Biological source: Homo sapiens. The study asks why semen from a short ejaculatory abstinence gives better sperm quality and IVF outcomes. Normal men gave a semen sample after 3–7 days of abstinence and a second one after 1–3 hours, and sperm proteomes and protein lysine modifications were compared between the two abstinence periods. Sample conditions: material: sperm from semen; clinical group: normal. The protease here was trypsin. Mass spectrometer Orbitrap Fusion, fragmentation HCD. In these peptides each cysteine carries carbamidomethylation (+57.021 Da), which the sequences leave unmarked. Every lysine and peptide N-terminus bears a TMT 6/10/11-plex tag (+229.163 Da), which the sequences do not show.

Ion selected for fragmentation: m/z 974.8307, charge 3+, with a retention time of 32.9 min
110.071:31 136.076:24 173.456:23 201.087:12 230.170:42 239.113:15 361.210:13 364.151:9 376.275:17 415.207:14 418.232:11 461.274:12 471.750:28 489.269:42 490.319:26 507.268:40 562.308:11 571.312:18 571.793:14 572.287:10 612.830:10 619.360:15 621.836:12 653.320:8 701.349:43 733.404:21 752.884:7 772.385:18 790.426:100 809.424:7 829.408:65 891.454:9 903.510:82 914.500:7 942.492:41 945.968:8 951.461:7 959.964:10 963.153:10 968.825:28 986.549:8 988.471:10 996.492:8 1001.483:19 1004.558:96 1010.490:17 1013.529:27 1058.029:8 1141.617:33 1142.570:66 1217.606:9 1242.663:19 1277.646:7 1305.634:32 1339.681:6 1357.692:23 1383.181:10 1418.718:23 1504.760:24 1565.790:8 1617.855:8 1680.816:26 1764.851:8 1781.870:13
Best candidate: MGAPDAGLAEYLFDTHTLGNENK, 99%
Modified residues: only the fixed ones
Chemical formula: C123[13C]8H202N30[15N]2O41S
Theoretical neutral mass: 2921.4635 Da
Matched intensity: 86%
Bonds covered: 21 of 22
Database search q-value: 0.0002
Protein: Ferritin, mitochondrial (FTMT, Q8N4E7)
Observed mass: 2921.470 Da
Residues the ladder does not order: P4-D5
Peak assignments: {"y1": 376.275, "y2": 490.319, "y3": 619.360, "y4": 733.404, "y5": 790.426, "y6": 903.510, "y7": 1004.558, "y8": 1141.617, "y8++": 571.312, "y9": 1242.663, "y9++": 621.836, "y10": 1357.692, "y11": 1504.760, "y11++": 752.884, "y12": 1617.855, "y12++": 809.424, "y20++": 1217.606, "b1": 361.210, "b2": 418.232, "b3": 489.269, "b5": 701.349, "b6": 772.385, "b7": 829.408, "b8": 942.492, "b9": 1013.529, "b10": 1142.570, "b11": 1305.634, "b12": 1418.718, "b13": 1565.790, "b14": 1680.816, "b15": 1781.870, "b16++": 959.964, "b17++": 1010.490, "y7-H2O": 986.549, "y8-H2O++": 562.308, "y9-H2O++": 612.830, "y10-H2O": 1339.681, "b17-H2O++": 1001.483, "b18-H2O++": 1058.029, "a3": 461.274, "a8": 914.500, "a11": 1277.646, "parent-H2O+++": 968.825, "internal AE": 201.087, "internal TH": 239.113, "internal AEY": 364.151, "Imm-H": 110.071, "Imm-Y": 136.076, "whole tag": 230.170}